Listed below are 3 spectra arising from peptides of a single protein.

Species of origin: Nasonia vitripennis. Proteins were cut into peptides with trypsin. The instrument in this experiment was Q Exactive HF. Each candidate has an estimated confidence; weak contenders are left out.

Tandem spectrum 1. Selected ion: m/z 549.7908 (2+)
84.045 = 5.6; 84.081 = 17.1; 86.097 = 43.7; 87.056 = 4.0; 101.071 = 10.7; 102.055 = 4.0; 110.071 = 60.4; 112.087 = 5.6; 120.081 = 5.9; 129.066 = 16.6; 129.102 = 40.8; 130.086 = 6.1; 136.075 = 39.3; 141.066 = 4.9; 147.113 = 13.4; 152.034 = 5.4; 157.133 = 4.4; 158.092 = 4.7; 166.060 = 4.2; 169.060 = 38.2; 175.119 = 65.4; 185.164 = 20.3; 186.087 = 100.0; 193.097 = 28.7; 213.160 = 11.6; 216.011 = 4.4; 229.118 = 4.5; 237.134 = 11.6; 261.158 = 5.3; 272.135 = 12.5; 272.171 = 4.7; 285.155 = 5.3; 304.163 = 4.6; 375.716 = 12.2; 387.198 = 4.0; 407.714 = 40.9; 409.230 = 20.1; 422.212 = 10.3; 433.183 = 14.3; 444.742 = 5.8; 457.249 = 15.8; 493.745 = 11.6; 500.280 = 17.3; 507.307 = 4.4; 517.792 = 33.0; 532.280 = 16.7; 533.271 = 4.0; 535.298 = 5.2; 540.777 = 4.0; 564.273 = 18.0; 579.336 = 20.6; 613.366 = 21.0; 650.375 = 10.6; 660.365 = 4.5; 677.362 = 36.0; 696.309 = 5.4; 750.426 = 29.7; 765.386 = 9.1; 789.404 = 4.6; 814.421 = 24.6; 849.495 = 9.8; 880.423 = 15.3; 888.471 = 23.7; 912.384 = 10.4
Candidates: {"GQVHLLM[+15.9949]ER": "confident, 99%"}
What each peak is: 175.119 y1; 304.163 y2; 564.273 y4; 677.362 y5; 814.421 y6; 407.714 y6(2+); 457.249 y7(2+); 186.087 b2; 285.155 b3; 422.212 b4; 535.298 b5; 387.198 y3-CH4SO; 433.183 y3-H2O; 500.280 y4-CH4SO; 613.366 y5-CH4SO; 750.426 y6-CH4SO; 375.716 y6-CH4SO(2+); 849.495 y7-CH4SO; 169.060 b2-NH3; 158.092 a2; 517.792 prec-CH4SO(2+); 540.777 prec-H2O(2+); 237.134 VH internal; 84.045 E-H2O immonium; 86.097 L/I immonium; 101.071 Q immonium; 102.055 E immonium; 110.071 H immonium; 112.087 R-NH3 immonium

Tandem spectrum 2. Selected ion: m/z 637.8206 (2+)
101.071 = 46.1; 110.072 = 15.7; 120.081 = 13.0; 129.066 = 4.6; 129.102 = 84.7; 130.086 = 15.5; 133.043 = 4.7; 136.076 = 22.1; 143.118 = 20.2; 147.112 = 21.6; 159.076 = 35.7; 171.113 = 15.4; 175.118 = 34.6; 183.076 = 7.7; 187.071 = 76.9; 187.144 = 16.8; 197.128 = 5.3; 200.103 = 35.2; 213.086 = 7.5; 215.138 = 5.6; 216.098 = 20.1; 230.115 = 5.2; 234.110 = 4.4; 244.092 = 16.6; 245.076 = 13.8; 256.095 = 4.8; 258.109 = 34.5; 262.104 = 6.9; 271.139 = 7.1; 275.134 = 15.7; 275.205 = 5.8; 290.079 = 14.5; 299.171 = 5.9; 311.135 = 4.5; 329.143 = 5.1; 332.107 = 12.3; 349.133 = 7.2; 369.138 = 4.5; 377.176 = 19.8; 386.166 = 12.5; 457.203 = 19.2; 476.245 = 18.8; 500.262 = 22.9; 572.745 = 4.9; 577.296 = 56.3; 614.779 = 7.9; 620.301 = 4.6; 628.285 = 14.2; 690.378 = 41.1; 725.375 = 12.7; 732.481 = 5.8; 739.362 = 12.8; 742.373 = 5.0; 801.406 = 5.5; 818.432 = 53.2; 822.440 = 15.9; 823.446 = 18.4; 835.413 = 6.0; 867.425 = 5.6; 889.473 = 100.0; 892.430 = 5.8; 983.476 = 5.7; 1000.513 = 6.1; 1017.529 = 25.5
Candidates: {"DAAQAQLTVSDR": "confident, 99%"}
What each peak is: 175.118 y1; 377.176 y3; 476.245 y4; 577.296 y5; 690.378 y6; 818.432 y7; 889.473 y8; 1017.529 y9; 187.071 b2; 258.109 b3; 386.166 b4; 457.203 b5; 801.406 y7-NH3; 1000.513 y9-NH3; 500.262 y9-H2O(2+); 369.138 b4-NH3; 159.076 a2; 230.115 a3; 187.144 LT-CO internal; 197.128 LT-H2O internal; 200.103 AQ internal; 215.138 LT internal; 271.139 AAQ internal; 101.071 Q immonium

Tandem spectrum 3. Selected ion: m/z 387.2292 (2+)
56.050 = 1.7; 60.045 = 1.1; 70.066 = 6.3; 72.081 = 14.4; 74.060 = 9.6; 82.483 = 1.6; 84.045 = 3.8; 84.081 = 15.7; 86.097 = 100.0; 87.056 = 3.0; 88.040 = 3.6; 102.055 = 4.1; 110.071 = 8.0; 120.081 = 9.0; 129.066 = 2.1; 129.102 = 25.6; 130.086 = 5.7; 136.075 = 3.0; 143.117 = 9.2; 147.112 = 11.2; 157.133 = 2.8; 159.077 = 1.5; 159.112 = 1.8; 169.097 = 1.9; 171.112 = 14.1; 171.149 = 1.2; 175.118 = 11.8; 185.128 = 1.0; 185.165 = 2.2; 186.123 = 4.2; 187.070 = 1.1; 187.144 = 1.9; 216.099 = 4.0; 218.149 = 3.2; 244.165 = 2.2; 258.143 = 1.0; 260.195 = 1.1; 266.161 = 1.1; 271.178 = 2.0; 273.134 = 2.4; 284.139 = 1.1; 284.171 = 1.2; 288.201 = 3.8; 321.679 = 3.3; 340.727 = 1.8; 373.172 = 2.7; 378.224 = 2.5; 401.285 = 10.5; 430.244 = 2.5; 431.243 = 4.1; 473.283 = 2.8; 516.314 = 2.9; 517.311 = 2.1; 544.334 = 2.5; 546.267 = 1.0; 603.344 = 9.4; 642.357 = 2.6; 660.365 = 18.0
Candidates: {"LGSDIIR": "confident, 99%"}
What each peak is: 175.118 y1; 288.201 y2; 401.285 y3; 516.314 y4; 603.344 y5; 660.365 y6; 171.112 b2; 258.143 b3; 373.172 b4; 271.178 y2-NH3; 642.357 y6-H2O; 321.679 y6-H2O(2+); 143.117 a2; 378.224 prec-H2O(2+); 60.045 S immonium; 86.097 L/I immonium; 88.040 D immonium

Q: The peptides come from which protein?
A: Mitochondrial import receptor subunit TOM70 (100121167, A0A7M7G5D9).

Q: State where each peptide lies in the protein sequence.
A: GQVHLLMER (370-378), DAAQAQLTVSDR (551-562), LGSDIIR (563-569).

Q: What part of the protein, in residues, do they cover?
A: 28 of 575 residues covered (5%).